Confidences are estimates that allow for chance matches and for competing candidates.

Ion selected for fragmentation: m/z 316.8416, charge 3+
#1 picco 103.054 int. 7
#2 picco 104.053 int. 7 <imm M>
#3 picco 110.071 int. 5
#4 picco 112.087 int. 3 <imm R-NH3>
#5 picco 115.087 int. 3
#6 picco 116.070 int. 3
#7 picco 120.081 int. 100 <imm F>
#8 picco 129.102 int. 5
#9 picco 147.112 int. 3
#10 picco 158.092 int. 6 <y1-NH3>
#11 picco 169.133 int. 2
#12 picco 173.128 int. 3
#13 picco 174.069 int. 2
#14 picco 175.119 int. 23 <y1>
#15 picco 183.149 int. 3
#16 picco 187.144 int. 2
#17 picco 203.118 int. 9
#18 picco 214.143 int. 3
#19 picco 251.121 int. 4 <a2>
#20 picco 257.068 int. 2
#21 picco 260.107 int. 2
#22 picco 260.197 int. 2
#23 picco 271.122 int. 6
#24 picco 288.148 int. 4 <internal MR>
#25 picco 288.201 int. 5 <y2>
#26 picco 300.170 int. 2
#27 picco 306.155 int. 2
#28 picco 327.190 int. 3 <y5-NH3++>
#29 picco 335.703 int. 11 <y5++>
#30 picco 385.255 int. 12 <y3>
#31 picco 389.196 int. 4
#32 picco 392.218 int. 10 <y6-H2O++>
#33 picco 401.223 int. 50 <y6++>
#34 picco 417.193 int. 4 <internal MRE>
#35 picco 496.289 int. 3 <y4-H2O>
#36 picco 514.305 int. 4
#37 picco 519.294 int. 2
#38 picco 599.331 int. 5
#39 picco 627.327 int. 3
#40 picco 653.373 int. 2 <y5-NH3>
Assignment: FMREPIR - very high
Modified residues: none
Precursor mass error: +2.0 ppm
Matched intensity: 75%
Bonds covered: 5 of 6
Observed mass: 947.503 Da
Order not shown by the fragments: R3-E4

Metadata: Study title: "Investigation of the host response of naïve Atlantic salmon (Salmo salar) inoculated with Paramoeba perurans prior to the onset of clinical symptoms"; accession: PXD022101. The specimen is from Salmo salar. Sample details: material: blood serum. Enzyme: trypsin. The peptide ions were fragmented by HCD; the mass spectrometer was Q Exactive.